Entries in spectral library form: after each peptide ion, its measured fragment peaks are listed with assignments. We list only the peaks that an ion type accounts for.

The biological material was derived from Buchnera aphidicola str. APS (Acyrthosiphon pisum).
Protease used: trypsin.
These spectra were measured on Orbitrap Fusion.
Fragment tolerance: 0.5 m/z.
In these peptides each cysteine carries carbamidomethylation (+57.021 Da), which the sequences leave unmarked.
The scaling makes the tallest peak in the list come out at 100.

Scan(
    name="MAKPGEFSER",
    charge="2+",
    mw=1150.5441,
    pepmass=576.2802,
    mz=[175.15,185.15,304.23,331.18,391.22,411.18,475.22,510.85,724.41,821.45,822.40,949.56],
    intensity=[28.42,12.20,7.00,6.51,6.40,13.41,10.99,8.78,15.06,100.00,20.44,11.37],
    ann=["y1 or a2","b2-H2O","y2","b3","y3","b4-NH3 or y7++","y8++","y9++","y6","y7","y7 13C","y8"]
)
ID confidence: 99%

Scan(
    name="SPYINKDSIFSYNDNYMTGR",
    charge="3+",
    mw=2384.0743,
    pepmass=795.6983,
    mz=[120.08,136.02,157.07,175.13,185.17,232.21,333.21,348.18,461.34,464.32,575.38,627.26,741.39,818.49,856.43,857.37,887.50,905.54,970.39,971.46,1019.72,1133.52,1220.55,1221.57],
    intensity=[84.57,100.00,32.93,13.64,24.83,21.44,29.20,42.77,17.76,45.78,14.23,34.55,37.57,14.86,40.97,18.85,14.07,23.45,61.13,37.87,15.87,32.47,38.67,20.89],
    ann=["immonium F","immonium Y","a2 or y1-H2O","y1","b2","y2","y3","b3","b4","y4","b5","y5","y6","b7","y7","y7 13C","b8-H2O","b8","y8","y8 13C","y17++","y9","y10","y10 13C"]
)
ID confidence: 99%

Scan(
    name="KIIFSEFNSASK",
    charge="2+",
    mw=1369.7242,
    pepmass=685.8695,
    mz=[120.16,129.11,147.08,234.17,242.22,355.29,502.30,506.30,782.42,869.40,1016.56,1017.51,1129.68,1130.57],
    intensity=[36.74,100.00,26.26,16.47,9.44,22.94,13.98,10.90,15.97,34.39,43.13,13.47,51.58,17.64],
    ann=["immonium F","y1-H2O","y1","y2","b2","b3","b4","y5","y7","y8","y9","y9 13C","y10","y10 13C"]
)
ID confidence: 99%

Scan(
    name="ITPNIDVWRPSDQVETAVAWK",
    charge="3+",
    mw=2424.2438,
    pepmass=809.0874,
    mz=[129.16,147.12,159.16,187.12,215.19,333.25,404.18,503.32,737.83,744.23,836.88,886.61,944.28,1000.73,1057.77,1106.24,1156.62],
    intensity=[10.87,10.71,18.60,29.35,23.60,18.68,15.61,11.07,100.00,14.34,33.74,29.17,66.75,32.08,35.96,94.68,8.53],
    ann=["y1-H2O","y1","immonium W","a2","b2","y2","y3","y4","y19+++","y13++","y14++","y15++","y16++","y17++","y18++","y19++","y20++"]
)
ID confidence: 99%

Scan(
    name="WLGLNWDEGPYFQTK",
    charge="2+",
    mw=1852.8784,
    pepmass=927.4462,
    mz=[120.02,272.14,300.24,357.24,376.29,470.21,523.25,749.55,969.56,1084.74],
    intensity=[79.65,89.61,80.39,100.00,56.10,50.61,74.74,62.81,68.55,49.47],
    ann=["immonium F","a2","b2","b3","y3","b4","y4","y12++","y8","y9"]
)
ID confidence: 99%

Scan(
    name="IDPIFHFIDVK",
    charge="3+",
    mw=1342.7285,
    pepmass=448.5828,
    mz=[110.22,120.09,129.08,147.07,201.12,211.11,228.18,229.24,246.20,326.26,361.28,379.98,435.88,474.32,509.80,558.42,621.41,622.45,758.46,870.53,871.53,905.56,906.57,1018.64],
    intensity=[13.33,41.35,69.30,93.04,52.65,43.70,17.52,45.19,100.00,13.06,15.95,19.08,24.78,19.61,8.02,18.55,28.03,10.11,30.39,30.40,20.97,32.28,17.46,8.04],
    ann=["immonium H","immonium F","y1-H2O","y1","a2","b2-H2O","y2-H2O","b2","y2","b3","y3","y6++","b7++","y4","y8++","y9++","y5","y5 13C","y6","b7","b7 13C","y7","y7 13C","y8"]
)
ID confidence: 99%